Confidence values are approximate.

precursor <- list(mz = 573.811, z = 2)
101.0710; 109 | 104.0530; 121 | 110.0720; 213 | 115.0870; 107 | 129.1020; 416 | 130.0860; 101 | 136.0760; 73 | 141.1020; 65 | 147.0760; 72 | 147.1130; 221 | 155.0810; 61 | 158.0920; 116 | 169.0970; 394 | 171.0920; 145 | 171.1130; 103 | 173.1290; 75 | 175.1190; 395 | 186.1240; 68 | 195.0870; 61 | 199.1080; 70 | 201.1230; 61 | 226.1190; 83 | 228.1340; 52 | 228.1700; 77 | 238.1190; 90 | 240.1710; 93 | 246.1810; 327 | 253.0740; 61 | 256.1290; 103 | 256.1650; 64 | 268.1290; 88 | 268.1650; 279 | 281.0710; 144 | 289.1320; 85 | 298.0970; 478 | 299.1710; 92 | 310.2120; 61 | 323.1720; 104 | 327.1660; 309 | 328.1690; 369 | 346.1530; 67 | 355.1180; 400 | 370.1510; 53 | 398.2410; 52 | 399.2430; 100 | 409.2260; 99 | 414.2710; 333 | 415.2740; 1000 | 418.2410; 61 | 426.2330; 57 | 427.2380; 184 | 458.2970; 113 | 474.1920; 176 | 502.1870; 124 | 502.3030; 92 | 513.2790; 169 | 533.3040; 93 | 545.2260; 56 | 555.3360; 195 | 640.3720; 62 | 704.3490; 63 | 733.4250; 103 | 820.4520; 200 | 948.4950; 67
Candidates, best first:
- TPQSSISITGR, 99%
Elemental formula: C47H83N15O18; Calculated monoisotopic mass: 1145.6041 Da; Source protein: Elongation factor 1 alpha-like protein (NCU03981, V5ILK5); Residues: 609-619
Interpreted peaks:
101.0710; 109 immonium Q | 104.0530; 121 unassigned | 110.0720; 213 unassigned | 115.0870; 107 unassigned | 129.1020; 416 unassigned | 130.0860; 101 unassigned | 136.0760; 73 unassigned | 141.1020; 65 unassigned | 147.0760; 72 unassigned | 147.1130; 221 unassigned | 155.0810; 61 unassigned | 158.0920; 116 y1-NH3 | 169.0970; 394 unassigned | 171.0920; 145 unassigned | 171.1130; 103 a2 | 173.1290; 75 unassigned | 175.1190; 395 y1 | 186.1240; 68 unassigned | 195.0870; 61 unassigned | 199.1080; 70 b2 | 201.1230; 61 unassigned | 226.1190; 83 unassigned | 228.1340; 52 unassigned | 228.1700; 77 unassigned | 238.1190; 90 unassigned | 240.1710; 93 unassigned | 246.1810; 327 unassigned | 253.0740; 61 unassigned | 256.1290; 103 unassigned | 256.1650; 64 unassigned | 268.1290; 88 unassigned | 268.1650; 279 unassigned | 281.0710; 144 unassigned | 289.1320; 85 unassigned | 298.0970; 478 unassigned | 299.1710; 92 a3 | 310.2120; 61 unassigned | 323.1720; 104 unassigned | 327.1660; 309 b3 | 328.1690; 369 unassigned | 346.1530; 67 unassigned | 355.1180; 400 unassigned | 370.1510; 53 unassigned | 398.2410; 52 unassigned | 399.2430; 100 unassigned | 409.2260; 99 unassigned | 414.2710; 333 unassigned | 415.2740; 1000 unassigned | 418.2410; 61 unassigned | 426.2330; 57 unassigned | 427.2380; 184 unassigned | 458.2970; 113 unassigned | 474.1920; 176 unassigned | 502.1870; 124 unassigned | 502.3030; 92 unassigned | 513.2790; 169 unassigned | 533.3040; 93 y5 | 545.2260; 56 unassigned | 555.3360; 195 unassigned | 640.3720; 62 unassigned | 704.3490; 63 unassigned | 733.4250; 103 y7 | 820.4520; 200 y8 | 948.4950; 67 unassigned

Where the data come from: Organism(s): Neurospora crassa. The sample: strain: FGSC 2489; genotype: wild type; medium: Vogel's salts, pre-grown on 2% sucrose; treatment: glucomannodextrins; dose: 2 mM; time: 2 minute. Proteolytic enzyme: trypsin. Instrument used: Q Exactive.